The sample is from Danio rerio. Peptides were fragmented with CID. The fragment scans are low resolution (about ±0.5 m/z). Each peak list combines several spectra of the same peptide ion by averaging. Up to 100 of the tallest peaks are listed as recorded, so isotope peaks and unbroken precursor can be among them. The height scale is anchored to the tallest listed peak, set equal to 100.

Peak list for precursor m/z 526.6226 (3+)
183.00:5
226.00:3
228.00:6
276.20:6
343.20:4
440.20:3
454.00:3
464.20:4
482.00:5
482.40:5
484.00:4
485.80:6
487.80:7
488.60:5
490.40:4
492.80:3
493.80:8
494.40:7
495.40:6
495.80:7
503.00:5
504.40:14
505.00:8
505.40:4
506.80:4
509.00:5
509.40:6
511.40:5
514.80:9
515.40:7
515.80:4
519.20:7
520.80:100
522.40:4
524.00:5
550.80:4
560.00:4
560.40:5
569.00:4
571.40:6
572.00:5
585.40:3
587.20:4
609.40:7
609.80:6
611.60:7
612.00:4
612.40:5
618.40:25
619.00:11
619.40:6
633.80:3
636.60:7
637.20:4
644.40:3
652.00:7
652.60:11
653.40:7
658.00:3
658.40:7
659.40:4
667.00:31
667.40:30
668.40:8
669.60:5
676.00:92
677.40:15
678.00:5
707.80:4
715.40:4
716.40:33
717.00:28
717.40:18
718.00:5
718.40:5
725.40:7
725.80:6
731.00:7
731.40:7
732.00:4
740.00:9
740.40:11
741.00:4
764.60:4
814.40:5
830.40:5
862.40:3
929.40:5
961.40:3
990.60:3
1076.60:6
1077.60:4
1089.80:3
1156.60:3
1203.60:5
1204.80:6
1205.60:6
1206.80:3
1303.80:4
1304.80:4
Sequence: VKDVENEKDVFKK (0.99)
Molecular formula: C70H116N18O23
Theoretical neutral mass: 1576.8461 Da
Matched intensity: 39%
Cleavages seen: 7 of 12
Residues whose order the peaks leave open: D3-E5, N6-E7, K8-V10
Labelled peaks:
- 764.60: y6
- 676.00: y11^2+
- 740.00: y12^2+
- 571.40: b5
- 814.40: b7
- 1156.60: b10
- 1303.80: b11
- 652.60: b11^2+
- 716.40: b12^2+
- 667.00: y11-H2O^2+
- 504.40: y8^2+ or y4-NH3
- 618.40: y10^2+ or y5-H2O
- 520.80: precursor-H2O^3+